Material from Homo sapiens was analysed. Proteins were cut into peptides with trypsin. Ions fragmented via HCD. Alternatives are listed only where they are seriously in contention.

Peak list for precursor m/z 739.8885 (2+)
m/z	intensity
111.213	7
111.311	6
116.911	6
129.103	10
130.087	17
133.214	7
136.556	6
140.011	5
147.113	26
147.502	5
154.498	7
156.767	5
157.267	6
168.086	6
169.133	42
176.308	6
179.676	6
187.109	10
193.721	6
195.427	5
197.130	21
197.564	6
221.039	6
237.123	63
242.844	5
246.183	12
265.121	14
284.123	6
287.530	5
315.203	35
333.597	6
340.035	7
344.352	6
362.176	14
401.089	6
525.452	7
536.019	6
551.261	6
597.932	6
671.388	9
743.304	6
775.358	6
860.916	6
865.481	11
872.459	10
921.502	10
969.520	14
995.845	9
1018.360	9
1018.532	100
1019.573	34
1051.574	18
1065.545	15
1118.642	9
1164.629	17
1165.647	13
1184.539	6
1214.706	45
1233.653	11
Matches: {"TYPVPFQREDVK": "90%"}
Molecular formula: C68H103N17O20
Theoretical neutral mass: 1477.7565 Da
Protein: UDP-glucuronosyltransferase 1A1 (UGT1A1, P22309)
Residues: 78-89
Species: Homo sapiens
Neutral mass: 1477.762 Da
Identified fragments: 129.103 y1-H2O+, 130.087 y1-NH3+, 147.113 y1+, 237.123 a2+, 246.183 y2+, 265.121 b2+, 362.176 b3+, 551.261 b9-NH3++, 921.502 y7+, 1018.532 y8+